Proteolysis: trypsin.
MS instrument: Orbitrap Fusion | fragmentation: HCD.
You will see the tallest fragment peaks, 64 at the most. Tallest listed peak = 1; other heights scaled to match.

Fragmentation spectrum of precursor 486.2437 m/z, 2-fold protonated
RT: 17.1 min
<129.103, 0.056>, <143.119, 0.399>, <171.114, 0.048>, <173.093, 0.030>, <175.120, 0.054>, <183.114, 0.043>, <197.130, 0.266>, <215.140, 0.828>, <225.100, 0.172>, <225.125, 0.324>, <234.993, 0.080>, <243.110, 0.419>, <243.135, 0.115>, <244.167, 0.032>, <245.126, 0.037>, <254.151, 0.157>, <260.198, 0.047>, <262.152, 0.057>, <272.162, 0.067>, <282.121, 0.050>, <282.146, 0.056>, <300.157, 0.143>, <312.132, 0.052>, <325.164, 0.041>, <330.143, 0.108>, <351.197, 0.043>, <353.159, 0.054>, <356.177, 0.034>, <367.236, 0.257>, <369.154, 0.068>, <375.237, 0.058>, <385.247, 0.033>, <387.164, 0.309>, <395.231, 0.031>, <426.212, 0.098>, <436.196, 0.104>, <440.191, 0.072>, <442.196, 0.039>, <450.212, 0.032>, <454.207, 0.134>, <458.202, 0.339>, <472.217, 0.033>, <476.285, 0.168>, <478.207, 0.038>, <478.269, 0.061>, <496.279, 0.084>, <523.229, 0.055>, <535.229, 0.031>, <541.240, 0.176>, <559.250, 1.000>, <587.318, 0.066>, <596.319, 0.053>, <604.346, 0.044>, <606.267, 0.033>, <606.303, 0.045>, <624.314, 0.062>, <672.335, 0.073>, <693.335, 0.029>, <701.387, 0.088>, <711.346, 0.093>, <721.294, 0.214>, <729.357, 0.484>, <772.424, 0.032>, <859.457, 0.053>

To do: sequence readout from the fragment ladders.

Precursor (2+) at m/z 486.2437: neutral mass 970.473 Da.

From a start of water plus a proton (19.018), the y ions read from the C-terminal end:
y2 243.110: +224.092 = a gap that fits H + S (order open)
y3 330.143: +87.033 = S
y4 387.164: +57.021 = G
y5 458.202: +71.038 = A
y6 559.250: +101.048 = T
y7 672.335: +113.085 = L/I
y8 729.357: +57.022 = G
From the final y ion to the full peptide (MH+): 242.12 = a gap that fits E + L/I, or K + N (order open)

The b series is read from the N-terminus and starts from a proton (1.007):
b2 243.135: +242.128 = a gap that fits E + L/I, or K + N (order open)
b3 300.157: +57.022 = G

The steps fix [gap 242.128]GLTAGS[gap 224.092], where a mass stands for residues that they leave open. Mass does not tell L from I, so L stands for either.

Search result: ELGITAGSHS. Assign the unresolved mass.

Gap 242.128 -> EL (242.127)
Gap 224.092 -> HS (224.091)
The peptide's calculated mass is 970.472 Da.

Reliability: 0.99
Matched peaks:
ion	m/z
y2	243.110
y3	330.143
y4	387.164
y5	458.202
y6	559.250
y7	672.335
y8	729.357
b2	243.135
b3	300.157
y2-H2O	225.100
y3-H2O	312.132
y4-H2O	369.154
y5-H2O	440.191
y6-H2O	541.240
y8-H2O	711.346
y8-H2O++	356.177
b2-H2O	225.125
b3-H2O	282.146
b4-H2O	395.231
b5-H2O	496.279
a2	215.140
a3	272.162
internal LG-CO	143.119
internal LG	171.114
internal TA	173.093
internal GSH	282.121
internal AGSH	353.159
internal LGIT	385.247